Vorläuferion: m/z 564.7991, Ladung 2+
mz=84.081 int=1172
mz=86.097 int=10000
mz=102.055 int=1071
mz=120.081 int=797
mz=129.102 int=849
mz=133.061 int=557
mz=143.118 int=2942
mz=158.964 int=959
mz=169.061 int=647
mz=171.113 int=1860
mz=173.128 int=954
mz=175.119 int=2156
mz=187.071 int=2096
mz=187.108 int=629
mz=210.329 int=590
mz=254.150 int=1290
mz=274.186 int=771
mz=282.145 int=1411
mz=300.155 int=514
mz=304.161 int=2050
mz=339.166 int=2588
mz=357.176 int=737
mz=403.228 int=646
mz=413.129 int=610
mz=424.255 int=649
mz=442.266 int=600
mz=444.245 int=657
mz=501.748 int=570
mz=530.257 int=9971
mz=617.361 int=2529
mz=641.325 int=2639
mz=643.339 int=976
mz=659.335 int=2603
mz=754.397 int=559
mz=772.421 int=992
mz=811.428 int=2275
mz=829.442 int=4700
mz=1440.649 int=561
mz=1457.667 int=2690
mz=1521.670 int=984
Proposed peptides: no reliable match

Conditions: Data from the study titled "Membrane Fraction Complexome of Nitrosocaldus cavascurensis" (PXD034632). The sample derives from Candidatus Nitrosocaldus cavascurensis. Sample details: material: cell membrane fraction; medium: freshwater medium with 1 mM ammonium chloride and 1 mM pyruvate; setting: bioreactor batch culture at 68 °C, pH 7.0; extract: n-dodecyl-beta-D-maltoside solubilized membrane proteins, blue-native PAGE gel bands. The proteins had been digested by trypsin. Acquired on Q Exactive HF. Peaks come from MaxQuant's processed lists, in which most multiply charged fragments are given as 1+.